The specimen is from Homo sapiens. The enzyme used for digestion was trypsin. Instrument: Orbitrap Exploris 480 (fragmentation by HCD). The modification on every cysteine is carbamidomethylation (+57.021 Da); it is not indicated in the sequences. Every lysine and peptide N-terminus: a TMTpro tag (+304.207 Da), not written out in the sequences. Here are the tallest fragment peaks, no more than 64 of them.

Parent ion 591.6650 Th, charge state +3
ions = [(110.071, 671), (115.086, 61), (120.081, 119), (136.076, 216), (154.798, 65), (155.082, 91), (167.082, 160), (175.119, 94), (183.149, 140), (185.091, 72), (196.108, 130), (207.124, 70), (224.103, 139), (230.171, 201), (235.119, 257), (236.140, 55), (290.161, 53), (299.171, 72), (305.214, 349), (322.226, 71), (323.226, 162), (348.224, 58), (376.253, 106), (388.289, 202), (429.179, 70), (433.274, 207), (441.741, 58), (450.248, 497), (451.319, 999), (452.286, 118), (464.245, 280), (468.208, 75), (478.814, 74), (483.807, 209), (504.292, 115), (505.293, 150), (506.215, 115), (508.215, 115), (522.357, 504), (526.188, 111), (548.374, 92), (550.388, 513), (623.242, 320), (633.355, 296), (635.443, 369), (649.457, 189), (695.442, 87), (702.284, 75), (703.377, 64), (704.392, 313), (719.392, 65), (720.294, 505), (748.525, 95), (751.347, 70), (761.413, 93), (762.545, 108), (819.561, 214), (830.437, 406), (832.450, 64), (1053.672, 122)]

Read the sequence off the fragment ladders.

The precursor has m/z 591.6650 and charge 3+, which gives a neutral mass of 1771.973 Da.

Series: y; read from: C-terminus; start: water plus a proton (19.018):
y1 451.319: +432.301 = K(+304.21)
y2 522.357: +71.038 = A
y3 635.443: +113.086 = L/I
y4 748.525: +113.082 = L/I
Step from the final y ion to the whole peptide (MH+): 1024.46 = a gap, not read here

Reading from the N-terminal end, the b series starts at a proton (1.007):
b1 376.253: +375.246 = A with the terminal +304.21
b2 505.293: +129.040 = E
b3 633.355: +128.062 = Q
b4 704.392: +71.037 = A
b5 761.413: +57.021 = G

Between the cleavages of b 761.413 and y 748.525, by the precursor mass: 264.05 = a gap, not read here

So far the sequence reads AEQAG[264.05]LLAK, with masses in place of the unread parts. I and L are not distinguished.

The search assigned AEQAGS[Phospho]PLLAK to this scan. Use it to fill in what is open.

S[Phospho]P accounts for the 264.05 gap (calc. 264.051).
Its calculated mass is 1771.973 Da, and the precursor gives 1771.973.

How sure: 99%
Assigned peaks:
451.319: y1
522.357: y2
830.437: b6-H3PO4
635.443: y3
305.214: intact tag
704.392: b4
633.355: b3
505.293: b2
376.253: b1
748.525: y4
761.413: b5